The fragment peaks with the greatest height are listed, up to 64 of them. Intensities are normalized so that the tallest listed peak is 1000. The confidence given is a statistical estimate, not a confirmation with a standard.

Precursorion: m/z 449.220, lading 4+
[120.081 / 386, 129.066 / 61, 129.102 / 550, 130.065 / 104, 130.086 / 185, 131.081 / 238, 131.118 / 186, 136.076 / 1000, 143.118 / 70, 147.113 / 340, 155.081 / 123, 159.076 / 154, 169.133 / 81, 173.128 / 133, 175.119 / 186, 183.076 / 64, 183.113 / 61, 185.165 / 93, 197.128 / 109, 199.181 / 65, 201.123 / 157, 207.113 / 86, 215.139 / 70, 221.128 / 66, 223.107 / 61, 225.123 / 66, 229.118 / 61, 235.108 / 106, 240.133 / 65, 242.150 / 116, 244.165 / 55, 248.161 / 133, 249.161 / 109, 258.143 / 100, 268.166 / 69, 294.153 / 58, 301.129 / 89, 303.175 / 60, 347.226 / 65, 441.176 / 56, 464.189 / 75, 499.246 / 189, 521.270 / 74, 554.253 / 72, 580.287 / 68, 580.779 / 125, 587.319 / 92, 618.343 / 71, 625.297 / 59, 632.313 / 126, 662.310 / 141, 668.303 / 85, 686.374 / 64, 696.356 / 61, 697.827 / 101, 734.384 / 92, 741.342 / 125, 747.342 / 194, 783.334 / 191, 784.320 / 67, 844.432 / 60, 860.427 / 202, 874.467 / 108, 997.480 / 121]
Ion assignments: y1+ at 147.11, y5+ at 632.31, y6+ at 747.34, y7+ at 860.43, y8+ at 997.48, y8++ at 499.25, y9++ at 580.78, y10++ at 662.31, y11++ at 697.83, y12++ at 741.34, b2+ at 242.15, y1-H2O+ at 129.10, y1-NH3+ at 130.09, y2-NH3+ at 258.14, b2-NH3+ at 225.12, imm(Y) at 136.08
Candidate peptides:
- IQASAYYHIDYGHQK | confident
Calculated mass: 1792.8533 Da; Explained intensity: 44%; Bond coverage: 10 of 14; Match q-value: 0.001

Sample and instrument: Protease for the digest: trypsin. The fragmentation method was HCD, and the measurements were made on Q Exactive HF.